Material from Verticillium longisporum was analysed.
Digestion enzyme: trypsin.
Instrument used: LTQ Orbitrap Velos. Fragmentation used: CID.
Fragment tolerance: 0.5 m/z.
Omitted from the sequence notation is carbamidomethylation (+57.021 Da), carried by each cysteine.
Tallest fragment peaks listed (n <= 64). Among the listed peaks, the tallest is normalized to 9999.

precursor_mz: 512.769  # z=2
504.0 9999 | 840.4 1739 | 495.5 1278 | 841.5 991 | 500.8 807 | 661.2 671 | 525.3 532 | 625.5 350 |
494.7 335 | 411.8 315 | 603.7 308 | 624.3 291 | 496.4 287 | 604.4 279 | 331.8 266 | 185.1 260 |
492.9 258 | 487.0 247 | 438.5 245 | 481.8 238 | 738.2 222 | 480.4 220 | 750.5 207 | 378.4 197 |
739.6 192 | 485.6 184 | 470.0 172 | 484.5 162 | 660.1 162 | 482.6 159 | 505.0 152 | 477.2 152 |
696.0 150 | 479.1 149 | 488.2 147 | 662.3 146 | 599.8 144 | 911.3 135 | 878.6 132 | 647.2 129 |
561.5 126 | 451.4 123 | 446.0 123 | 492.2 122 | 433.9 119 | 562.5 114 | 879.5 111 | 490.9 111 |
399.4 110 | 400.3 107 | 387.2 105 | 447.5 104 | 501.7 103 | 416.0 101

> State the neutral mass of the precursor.
Neutral mass = 2 × (m/z − 1.00728) = 1023.523 Da.

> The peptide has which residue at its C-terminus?
Lysine, i.e. K.

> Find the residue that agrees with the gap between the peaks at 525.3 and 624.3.
A difference of 99.0 is observed; it matches valine (V), residue mass 99.1.

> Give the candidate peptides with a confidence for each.
IATDVFGSSK, probability 99%

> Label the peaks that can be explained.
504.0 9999 [p-H2O²⁺] | 840.4 1739 [y8] | 495.5 1278 [unknown] | 841.5 991 [y8 13C] | 500.8 807 [unknown] | 661.2 671 [unknown] | 525.3 532 [y5] | 625.5 350 [unknown] |
494.7 335 [unknown] | 411.8 315 [y8-H2O²⁺] | 603.7 308 [unknown] | 624.3 291 [y6] | 496.4 287 [unknown] | 604.4 279 [unknown] | 331.8 266 [unknown] | 185.1 260 [b2] |
492.9 258 [unknown] | 487.0 247 [unknown] | 438.5 245 [unknown] | 481.8 238 [unknown] | 738.2 222 [unknown] | 480.4 220 [unknown] | 750.5 207 [unknown] | 378.4 197 [unknown] |
739.6 192 [unknown] | 485.6 184 [unknown] | 470.0 172 [unknown] | 484.5 162 [unknown] | 660.1 162 [unknown] | 482.6 159 [unknown] | 505.0 152 [unknown] | 477.2 152 [unknown] |
696.0 150 [unknown] | 479.1 149 [unknown] | 488.2 147 [unknown] | 662.3 146 [unknown] | 599.8 144 [unknown] | 911.3 135 [unknown] | 878.6 132 [unknown] | 647.2 129 [unknown] |
561.5 126 [unknown] | 451.4 123 [unknown] | 446.0 123 [unknown] | 492.2 122 [unknown] | 433.9 119 [unknown] | 562.5 114 [unknown] | 879.5 111 [unknown] | 490.9 111 [unknown] |
399.4 110 [unknown] | 400.3 107 [unknown] | 387.2 105 [unknown] | 447.5 104 [unknown] | 501.7 103 [unknown] | 416.0 101 [unknown]